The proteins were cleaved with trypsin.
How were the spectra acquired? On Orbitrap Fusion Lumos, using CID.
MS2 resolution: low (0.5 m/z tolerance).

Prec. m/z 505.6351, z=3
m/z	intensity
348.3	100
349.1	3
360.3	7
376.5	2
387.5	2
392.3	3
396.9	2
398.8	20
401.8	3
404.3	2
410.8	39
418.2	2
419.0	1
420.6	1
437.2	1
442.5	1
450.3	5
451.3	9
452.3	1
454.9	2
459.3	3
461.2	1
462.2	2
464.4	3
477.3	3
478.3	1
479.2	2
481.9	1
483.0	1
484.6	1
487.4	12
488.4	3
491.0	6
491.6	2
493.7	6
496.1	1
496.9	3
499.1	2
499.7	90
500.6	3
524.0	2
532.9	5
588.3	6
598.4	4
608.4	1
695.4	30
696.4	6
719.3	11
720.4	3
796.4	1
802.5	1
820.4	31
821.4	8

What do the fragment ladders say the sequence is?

At charge 3+, a precursor m/z of 505.6351 gives a neutral mass of 1513.883 Da.

y series | from C-terminus | start H2O + H+ (19.018):
y1 451.3: +432.3 = K(+304.21)
y2 598.4: +147.1 = F
y3 695.4: +97.0 = P
The gap from the last y ion to the whole peptide (MH+) is 819.5, which corresponds to a gap that this step does not resolve

b series, N-terminal end first, starting from the mass of a proton (1.007):
b1 392.3: +391.3 = S with the terminal +304.21
b3 588.3: +196.0 = a gap that could be P + V
b4 719.3: +131.0 = M
b5 820.4: +101.1 = T
End of the b ladder to MH+ - H2O: 676.5 = a gap that this step does not resolve

These singly charged ions give only part of the sequence: (+304.21)-S{196.0}MTPFK(+304.21).

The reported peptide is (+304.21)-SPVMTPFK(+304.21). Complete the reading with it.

196.0 Da is PV, whose residues add up to 196.121.
The whole peptide comes to 1513.882 Da, against 1513.883 measured.

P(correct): 99%
Explained peaks: 348.3 y3²⁺, 360.3 b4²⁺, 392.3 b1, 398.8 y4²⁺, 410.8 b5²⁺, 450.3 b6-H2O²⁺, 451.3 y1, 452.3 y1 M+1, 459.3 b6²⁺, 464.4 y5²⁺, 499.7 prec-H2O³⁺, 532.9 b7²⁺, 588.3 b3, 598.4 y2, 695.4 y3, 696.4 y3 M+1, 719.3 b4, 720.4 b4 M+1, 820.4 b5, 821.4 b5 M+1